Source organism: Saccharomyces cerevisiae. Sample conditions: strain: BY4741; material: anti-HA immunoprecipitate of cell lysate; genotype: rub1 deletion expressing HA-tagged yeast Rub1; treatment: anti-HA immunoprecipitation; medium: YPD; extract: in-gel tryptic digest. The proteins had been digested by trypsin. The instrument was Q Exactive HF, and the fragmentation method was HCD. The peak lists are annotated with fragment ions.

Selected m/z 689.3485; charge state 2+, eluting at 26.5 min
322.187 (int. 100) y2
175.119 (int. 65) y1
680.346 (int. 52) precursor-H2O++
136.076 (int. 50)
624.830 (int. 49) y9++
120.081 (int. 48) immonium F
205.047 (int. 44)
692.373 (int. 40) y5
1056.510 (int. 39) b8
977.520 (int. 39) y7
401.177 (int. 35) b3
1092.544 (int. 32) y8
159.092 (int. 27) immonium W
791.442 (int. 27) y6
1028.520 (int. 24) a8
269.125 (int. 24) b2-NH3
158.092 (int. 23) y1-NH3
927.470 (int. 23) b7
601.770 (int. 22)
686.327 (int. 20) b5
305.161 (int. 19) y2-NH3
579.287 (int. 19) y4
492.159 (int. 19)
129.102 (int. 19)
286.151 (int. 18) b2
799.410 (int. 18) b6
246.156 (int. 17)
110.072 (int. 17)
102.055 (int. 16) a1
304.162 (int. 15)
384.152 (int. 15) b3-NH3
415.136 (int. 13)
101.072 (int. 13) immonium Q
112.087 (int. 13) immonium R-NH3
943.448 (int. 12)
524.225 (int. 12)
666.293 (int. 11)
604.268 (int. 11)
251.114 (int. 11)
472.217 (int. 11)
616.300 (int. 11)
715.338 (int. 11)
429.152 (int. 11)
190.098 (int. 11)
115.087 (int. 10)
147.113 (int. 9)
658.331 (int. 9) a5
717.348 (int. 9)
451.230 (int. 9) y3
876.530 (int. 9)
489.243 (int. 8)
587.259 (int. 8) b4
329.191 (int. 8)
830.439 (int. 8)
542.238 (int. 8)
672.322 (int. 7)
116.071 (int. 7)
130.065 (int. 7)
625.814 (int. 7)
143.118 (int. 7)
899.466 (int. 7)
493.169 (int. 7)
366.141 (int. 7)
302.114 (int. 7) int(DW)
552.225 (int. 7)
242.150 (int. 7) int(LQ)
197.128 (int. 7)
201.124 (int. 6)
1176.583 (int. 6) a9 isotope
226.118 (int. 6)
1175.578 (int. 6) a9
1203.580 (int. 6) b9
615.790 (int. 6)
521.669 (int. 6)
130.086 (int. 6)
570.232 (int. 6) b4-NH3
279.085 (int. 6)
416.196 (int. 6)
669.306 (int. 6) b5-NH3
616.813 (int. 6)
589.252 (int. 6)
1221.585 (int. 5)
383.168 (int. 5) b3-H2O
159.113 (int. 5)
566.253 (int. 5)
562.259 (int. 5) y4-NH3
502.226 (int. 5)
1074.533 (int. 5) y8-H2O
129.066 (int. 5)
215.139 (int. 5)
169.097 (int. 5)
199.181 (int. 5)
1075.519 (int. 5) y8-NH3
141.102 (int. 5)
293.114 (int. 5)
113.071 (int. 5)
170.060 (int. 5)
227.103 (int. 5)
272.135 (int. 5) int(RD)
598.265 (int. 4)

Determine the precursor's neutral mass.
Mass (neutral) 1376.682 Da, computed as (m/z − 1.00728) × 2.

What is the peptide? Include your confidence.
ERDWVLQEFR
Conf.: very high

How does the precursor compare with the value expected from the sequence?
Theoretical m/z 689.3491; mass error -0.9 ppm.

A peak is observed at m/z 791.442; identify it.
The signal at m/z 791.442 is annotated y6: the last 6 residues (VLQEFR), charge 1+.

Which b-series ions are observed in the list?
b2, b3, b4, b5, b6, b7, b8 and b9.